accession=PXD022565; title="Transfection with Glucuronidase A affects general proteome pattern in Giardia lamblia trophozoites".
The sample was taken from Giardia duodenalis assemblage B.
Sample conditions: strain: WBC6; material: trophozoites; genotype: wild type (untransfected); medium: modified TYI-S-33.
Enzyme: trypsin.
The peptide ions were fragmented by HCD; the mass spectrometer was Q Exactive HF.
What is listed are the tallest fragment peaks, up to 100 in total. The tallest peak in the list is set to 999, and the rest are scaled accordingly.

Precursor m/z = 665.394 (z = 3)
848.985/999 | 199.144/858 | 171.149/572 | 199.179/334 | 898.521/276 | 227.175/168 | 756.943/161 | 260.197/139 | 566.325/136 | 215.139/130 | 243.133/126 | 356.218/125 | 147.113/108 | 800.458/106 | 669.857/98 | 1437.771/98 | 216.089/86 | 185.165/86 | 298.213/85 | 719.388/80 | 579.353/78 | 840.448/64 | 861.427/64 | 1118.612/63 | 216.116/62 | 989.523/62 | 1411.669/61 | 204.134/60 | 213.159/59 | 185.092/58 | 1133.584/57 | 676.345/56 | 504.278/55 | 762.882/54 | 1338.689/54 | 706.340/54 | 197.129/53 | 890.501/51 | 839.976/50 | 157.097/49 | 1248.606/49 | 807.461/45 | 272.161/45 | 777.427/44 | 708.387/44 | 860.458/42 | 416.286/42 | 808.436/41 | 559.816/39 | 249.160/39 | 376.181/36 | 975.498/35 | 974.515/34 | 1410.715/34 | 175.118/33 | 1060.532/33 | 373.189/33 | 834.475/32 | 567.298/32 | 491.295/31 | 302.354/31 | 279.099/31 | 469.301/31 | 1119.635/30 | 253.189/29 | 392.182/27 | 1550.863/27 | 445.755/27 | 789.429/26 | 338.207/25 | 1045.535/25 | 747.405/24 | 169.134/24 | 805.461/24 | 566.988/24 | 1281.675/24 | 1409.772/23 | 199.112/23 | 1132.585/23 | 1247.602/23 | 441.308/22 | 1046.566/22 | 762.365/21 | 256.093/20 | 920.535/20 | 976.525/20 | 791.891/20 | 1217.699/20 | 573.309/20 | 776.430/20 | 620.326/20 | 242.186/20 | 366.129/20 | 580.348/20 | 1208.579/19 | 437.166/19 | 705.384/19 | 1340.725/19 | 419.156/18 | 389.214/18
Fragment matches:
mz,ion
147.113,y(1)
260.197,y(2)
416.286,y(4)
708.387,y(6)
807.461,y(7)
756.943,y(13)++
800.458,y(14)++
848.985,y(15)++
566.325,y(15)+++
898.521,y(16)++
199.144,b(2)
298.213,b(3)
579.353,b(6)
242.186,y(2)-H2O
839.976,y(15)-H2O++
171.149,a(2)
157.097,int GV
169.134,int VP-CO
185.092,int PS
185.165,int IV-CO
197.129,int VP
213.159,int IV
215.139,int LE-CO
243.133,int LE
392.182,int VEY
Putative peptide: VVVPSPRPLEIVEYGVIK
Conf.: 0.99
Modified residues: none
Molecular formula: C94H156N22O25
Calculated monoisotopic mass: 1993.1612 Da
Backbone bonds with an ion: 10 of 17
Source protein: Carbamate kinase (QR46_2054, A0A132NV88)
Residues: 205-222
Protein's organism: Giardia duodenalis
Stretches of unproven order: R7-I11, E13-Y14, G15-V16
Probably mixed in: LIEIIYDSAIDEIKGDGK (3+, m/z 664.69): y(2) 204.134, b(2) 227.175, b(3) 356.218, y(4) 376.181, b(4) 469.301, y(5) 504.278, y(8) 861.427, y(9) 974.515, y(11) 1132.585